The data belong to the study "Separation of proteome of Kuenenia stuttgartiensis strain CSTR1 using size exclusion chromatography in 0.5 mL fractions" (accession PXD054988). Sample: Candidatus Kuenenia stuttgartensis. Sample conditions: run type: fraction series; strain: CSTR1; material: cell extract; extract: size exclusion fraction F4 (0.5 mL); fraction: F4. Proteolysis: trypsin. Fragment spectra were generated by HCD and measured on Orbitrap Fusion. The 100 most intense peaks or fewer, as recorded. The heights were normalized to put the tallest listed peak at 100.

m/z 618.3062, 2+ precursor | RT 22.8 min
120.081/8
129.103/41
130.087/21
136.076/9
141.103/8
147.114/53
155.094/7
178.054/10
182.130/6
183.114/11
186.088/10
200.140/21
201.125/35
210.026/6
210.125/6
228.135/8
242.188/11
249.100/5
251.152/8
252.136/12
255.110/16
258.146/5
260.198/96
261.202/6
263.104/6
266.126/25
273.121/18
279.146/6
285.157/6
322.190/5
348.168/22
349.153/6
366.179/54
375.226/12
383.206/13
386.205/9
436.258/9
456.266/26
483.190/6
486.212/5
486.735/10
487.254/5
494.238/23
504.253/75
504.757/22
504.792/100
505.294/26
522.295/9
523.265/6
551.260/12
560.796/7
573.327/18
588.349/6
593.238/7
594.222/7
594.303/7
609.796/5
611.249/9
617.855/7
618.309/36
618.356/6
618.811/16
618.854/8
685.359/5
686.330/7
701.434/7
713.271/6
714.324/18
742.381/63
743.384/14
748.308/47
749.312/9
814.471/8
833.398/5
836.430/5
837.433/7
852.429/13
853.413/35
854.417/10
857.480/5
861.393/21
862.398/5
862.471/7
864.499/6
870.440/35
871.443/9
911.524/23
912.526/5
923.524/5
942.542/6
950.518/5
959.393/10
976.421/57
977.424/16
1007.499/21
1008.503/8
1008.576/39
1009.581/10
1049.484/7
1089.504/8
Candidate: DIHQGYFDLK
Confidence: 99%
Modifications: none
Molecular formula: C57H82N14O17
Calculated monoisotopic mass: 1234.5982 Da
Cleavages seen: 9 of 9
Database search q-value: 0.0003
Stretches of unproven order: none
Interpreted peaks:
120.081 → imm. F
129.103 → y1-H2O
130.087 → y1-NH3
136.076 → imm. Y
147.114 → y1
186.088 → QG internal
201.125 → a2
242.188 → y2-H2O
251.152 → IH internal
260.198 → y2
261.202 → y2 isotope
263.104 → FD internal
266.126 → HQ internal
348.168 → b3-H2O
349.153 → b6-NH3^2+
366.179 → b3
375.226 → y3
483.190 → GYFD internal
486.212 → HQGY internal
494.238 → b4
504.253 → y8^2+
504.757 → y8^2+ isotope
522.295 → y4
523.265 → a5
551.260 → b5
560.796 → y9^2+
609.796 → prec-NH3^2+
618.309 → prec^2+
618.811 → prec^2+ isotope
685.359 → y5
686.330 → a6
714.324 → b6
742.381 → y6
743.384 → y6 isotope
833.398 → a7
852.429 → y7-H2O
853.413 → y7-NH3
854.417 → y7-NH3 isotope
861.393 → b7
862.398 → b7 isotope
870.440 → y7
871.443 → y7 isotope
959.393 → b8-NH3
976.421 → b8
977.424 → b8 isotope
1007.499 → y8
1008.503 → y8 isotope
1089.504 → b9